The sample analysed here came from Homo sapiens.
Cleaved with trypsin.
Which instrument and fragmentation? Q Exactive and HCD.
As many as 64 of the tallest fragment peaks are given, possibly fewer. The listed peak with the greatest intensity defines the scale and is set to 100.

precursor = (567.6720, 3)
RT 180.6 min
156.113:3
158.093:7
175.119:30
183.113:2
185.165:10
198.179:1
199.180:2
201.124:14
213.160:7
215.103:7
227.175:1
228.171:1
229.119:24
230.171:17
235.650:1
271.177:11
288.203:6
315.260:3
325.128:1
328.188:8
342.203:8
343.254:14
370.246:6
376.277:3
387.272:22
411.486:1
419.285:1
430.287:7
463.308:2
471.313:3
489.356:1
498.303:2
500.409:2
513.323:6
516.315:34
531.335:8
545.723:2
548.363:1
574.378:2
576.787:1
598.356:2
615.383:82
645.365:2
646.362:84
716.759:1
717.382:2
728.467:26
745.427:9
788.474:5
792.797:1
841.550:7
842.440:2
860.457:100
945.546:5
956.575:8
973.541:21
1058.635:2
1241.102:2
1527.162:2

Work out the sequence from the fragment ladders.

The neutral mass of the precursor (m/z 567.6720, 3+) is 1699.994 Da.

Starting from water plus a proton (19.018), the y series reads from the C-terminus:
y1 175.119: +156.101 = R
y2 288.203: +113.084 = L/I
y3 387.272: +99.069 = V
y4 516.315: +129.043 = E
y5 615.383: +99.068 = V
y6 728.467: +113.084 = L/I
y7 841.550: +113.083 = L/I
y8 956.575: +115.025 = D
MH+ exceeds the last y ion by 744.43, corresponding to an unread stretch

b ladder from the N-terminus, baseline proton = 1.007:
b1 343.254: +342.247 = L/I with the terminal +229.16
b2 430.287: +87.033 = S
b3 531.335: +101.048 = T
b4 646.362: +115.027 = D
b5 745.427: +99.065 = V
b6 860.457: +115.030 = D
b7 973.541: +113.084 = L/I

With a calculated mass of 1699.992 Da, [TMT6plex]-LSTDVDLIVEVLR is the matched peptide. Telling L from I takes more than these masses.

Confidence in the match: 99%
Annotation: y1-NH3 = 158.093; y1 = 175.119; internal IV-CO = 185.165; internal LI-CO = 199.180; internal DL-CO = 201.124; internal IV = 213.160; internal DV = 215.103; internal LI = 227.175; internal DL = 229.119; tag ion = 230.171; y2-NH3 = 271.177; y2 = 288.203; a1 = 315.260; internal VDL = 328.188; internal DLI = 342.203; b1 = 343.254; y3-NH3 = 370.246; y3 = 387.272; b2 = 430.287; y4-H2O = 498.303; b3-H2O = 513.323; y4 = 516.315; b3 = 531.335; y5-NH3 = 598.356; y5 = 615.383; b4 = 646.362; y6 = 728.467; b5 = 745.427; y7 = 841.550; b6-H2O = 842.440; b6 = 860.457; a7 = 945.546; y8 = 956.575; b7 = 973.541